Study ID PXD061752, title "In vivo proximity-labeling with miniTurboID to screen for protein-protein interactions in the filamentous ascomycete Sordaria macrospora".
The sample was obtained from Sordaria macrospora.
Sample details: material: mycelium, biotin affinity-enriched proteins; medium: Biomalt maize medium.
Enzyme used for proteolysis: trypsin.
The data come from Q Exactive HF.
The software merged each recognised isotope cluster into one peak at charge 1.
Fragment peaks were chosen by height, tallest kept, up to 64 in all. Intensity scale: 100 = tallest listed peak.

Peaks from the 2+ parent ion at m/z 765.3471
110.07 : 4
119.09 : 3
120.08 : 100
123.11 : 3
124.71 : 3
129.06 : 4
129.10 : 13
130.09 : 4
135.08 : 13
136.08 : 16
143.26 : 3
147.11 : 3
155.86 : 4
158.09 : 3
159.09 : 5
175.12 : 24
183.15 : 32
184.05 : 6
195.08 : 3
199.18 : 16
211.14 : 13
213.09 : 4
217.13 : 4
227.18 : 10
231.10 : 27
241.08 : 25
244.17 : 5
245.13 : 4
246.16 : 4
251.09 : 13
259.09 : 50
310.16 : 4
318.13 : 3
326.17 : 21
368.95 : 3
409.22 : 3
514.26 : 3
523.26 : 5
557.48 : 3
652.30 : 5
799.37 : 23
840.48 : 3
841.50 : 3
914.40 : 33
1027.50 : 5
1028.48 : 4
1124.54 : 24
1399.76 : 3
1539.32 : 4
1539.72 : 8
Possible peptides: {"EEFPLDFENYAR": "99%"}
Modified residues: none; Chemical formula: C70H96N16O23; Theoretical neutral mass: 1528.6834 Da; Error: -2.5 ppm; Share of listed intensity explained: 73%; Bond coverage: 10 of 11; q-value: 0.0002; Protein: beta-glucosidase (SMACR_02293, A0A8S8ZHS7); Order not shown by the fragments: none
Peak labels: {"immonium F": 120.08, "b2": 259.09, "y7": 914.40, "PL-CO internal": 183.15, "a2": 231.10, "b2-H2O": 241.08, "y1": 175.12, "y9": 1124.54, "y6": 799.37, "PLD internal": 326.17, "immonium Y": 136.08, "PL internal": 211.14, "y8": 1027.50, "y5": 652.30, "y4": 523.26, "FP-CO internal": 217.13, "FP internal": 245.13, "y2": 246.16, "y8^2+": 514.26, "y1-NH3": 158.09, "y3": 409.22}